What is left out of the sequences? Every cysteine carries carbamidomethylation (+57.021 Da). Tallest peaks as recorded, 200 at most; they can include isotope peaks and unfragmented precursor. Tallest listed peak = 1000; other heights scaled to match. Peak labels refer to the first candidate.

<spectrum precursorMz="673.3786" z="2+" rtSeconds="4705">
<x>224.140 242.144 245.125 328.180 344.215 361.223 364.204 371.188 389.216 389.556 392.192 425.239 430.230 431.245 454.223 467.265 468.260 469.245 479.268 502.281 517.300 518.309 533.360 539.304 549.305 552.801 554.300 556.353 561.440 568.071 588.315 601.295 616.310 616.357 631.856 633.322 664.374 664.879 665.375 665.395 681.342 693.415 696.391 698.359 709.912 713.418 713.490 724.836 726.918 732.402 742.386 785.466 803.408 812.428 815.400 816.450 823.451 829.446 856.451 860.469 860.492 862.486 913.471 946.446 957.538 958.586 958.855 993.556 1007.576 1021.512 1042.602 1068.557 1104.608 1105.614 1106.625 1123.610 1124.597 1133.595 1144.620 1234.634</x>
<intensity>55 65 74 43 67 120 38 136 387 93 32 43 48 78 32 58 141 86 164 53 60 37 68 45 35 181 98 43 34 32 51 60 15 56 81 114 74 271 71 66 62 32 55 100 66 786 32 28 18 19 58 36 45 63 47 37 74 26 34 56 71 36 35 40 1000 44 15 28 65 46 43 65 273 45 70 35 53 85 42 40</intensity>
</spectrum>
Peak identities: y4 = 517.300, y5 = 616.357, y6 = 713.418, y7 = 860.492, y8 = 957.538, y8 2+ = 479.268, y9 = 1104.608, y9 2+ = 552.801, b2 = 242.144, b3 = 389.216, b7 = 829.446, y6-NH3 = 696.391, b2-H2O = 224.140, b4-H2O = 468.260, b4-NH3 = 469.245, b5-NH3 = 616.310, b7-NH3 = 812.428, b9-H2O = 1068.557, a3 = 361.223, parent-H2O 2+ = 664.374, parent-NH3 2+ = 664.879, int. FP = 245.125, parent-NH3 2+ isotope = 665.375, y9 isotope = 1105.614
Peptide matches:
1. QLFPFPVEQIK (0.99)
Theoretical neutral mass: 1344.7442 Da; Backbone bonds with an ion: 6 of 10; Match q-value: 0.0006; Peptide ends: one end was not made by the enzyme; Residues whose order the peaks leave open: Q1-L2, E8-K11

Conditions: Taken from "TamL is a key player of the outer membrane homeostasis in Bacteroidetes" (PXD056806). Source organism: Flavobacterium johnsoniae. Sample conditions: medium: CYE medium. Proteolytic enzyme: trypsin. Mass spectrometer: timsTOF Pro.